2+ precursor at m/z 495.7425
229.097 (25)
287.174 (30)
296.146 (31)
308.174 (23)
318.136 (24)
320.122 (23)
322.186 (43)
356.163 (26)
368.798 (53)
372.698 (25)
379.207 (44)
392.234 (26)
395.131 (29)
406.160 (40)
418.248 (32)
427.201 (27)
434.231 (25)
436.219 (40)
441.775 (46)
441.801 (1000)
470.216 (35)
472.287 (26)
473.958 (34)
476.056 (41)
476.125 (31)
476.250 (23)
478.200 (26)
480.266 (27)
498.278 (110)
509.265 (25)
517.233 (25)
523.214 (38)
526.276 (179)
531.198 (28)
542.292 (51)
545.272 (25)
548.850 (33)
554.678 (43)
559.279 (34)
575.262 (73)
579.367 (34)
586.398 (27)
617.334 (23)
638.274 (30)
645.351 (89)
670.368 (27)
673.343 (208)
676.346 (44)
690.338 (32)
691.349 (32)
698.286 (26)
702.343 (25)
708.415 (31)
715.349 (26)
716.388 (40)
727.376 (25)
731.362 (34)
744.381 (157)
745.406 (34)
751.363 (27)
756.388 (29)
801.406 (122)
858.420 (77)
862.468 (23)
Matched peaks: 318.136 y4+, 322.186 b3+ +HAL, 379.207 b4+ +G, 526.276 b5+ +F, 673.343 b6+ +F, 744.381 b7+ +A, 372.698 b7++, 801.406 b8+ +G, 858.420 b9+ +G, 498.278 a5+, 645.351 a6+, 716.388 a7+
Shortlist:
1) HALGFFAGGN 99%
Formula: C46H63N13O12
Theoretical neutral mass: 989.4719 Da
Cleavages seen: 7 of 9
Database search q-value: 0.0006
Source protein: Beta-barrel porin type 2 (CCNA_00162, A0A0H3C3X1)
Organism: Caulobacter vibrioides
Neutral mass: 989.470 Da
Specificity: one end was not made by the enzyme
Order taken from the database: H1-L3

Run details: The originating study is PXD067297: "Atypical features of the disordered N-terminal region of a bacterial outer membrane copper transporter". Source organism: Caulobacter vibrioides NA1000. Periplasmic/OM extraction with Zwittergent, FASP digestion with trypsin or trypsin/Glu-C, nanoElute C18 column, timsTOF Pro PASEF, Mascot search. Recorded for this sample: strain: NA1000; medium: PYE. Enzymatic digestion was performed using trypsin. MS instrument: timsTOF Pro.